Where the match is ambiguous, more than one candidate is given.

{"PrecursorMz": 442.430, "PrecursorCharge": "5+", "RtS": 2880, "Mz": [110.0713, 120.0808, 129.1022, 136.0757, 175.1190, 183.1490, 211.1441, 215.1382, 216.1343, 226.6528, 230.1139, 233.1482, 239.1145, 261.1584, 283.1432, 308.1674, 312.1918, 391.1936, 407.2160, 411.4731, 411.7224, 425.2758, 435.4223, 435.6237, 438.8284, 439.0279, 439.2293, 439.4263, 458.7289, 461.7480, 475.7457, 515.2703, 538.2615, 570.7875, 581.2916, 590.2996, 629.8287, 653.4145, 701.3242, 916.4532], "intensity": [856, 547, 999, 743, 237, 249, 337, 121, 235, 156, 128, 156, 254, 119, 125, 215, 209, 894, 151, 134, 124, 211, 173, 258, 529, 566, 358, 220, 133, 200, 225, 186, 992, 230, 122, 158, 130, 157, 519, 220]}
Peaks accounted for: 110.0713 -> imm(H) | 120.0808 -> imm(F) | 136.0757 -> imm(Y) | 175.1190 -> y1 | 216.1343 -> int(SK) | 230.1139 -> int(TQ) | 239.1145 -> b2 | 391.1936 -> y3 | 407.2160 -> b7++ | 438.8284 -> prec-H2O^5 | 439.0279 -> prec-NH3^5 | 439.2293 -> prec-NH3^5 isotope | 439.4263 -> prec-NH3^5 2nd isotope | 458.7289 -> y7++ | 475.7457 -> b8++ | 515.2703 -> y8++ | 538.2615 -> y4 | 570.7875 -> y9-NH3++ | 581.2916 -> b10-H2O++ | 590.2996 -> b10++ | 629.8287 -> y10++ | 701.3242 -> y5 | 916.4532 -> y7
Assignment: HTKLEGFHTQISKYFSER, very high, 99%
Modified residues: none | Explained intensity: 69% | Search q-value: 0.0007 | Protein's organism: Homo sapiens | Observed mass: 2207.114 Da | Order not shown by the fragments: H1-T2, K3-F7, T9-Q10, S12-K13, S16-E17

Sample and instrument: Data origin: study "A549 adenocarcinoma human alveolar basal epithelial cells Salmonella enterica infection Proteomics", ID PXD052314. The study covers Escherichia coli and Homo sapiens. Sample conditions: strain: A549; material: cells. The peptides were not produced by a protease digestion step. Instrument and fragmentation method: Orbitrap Exploris 480, HCD.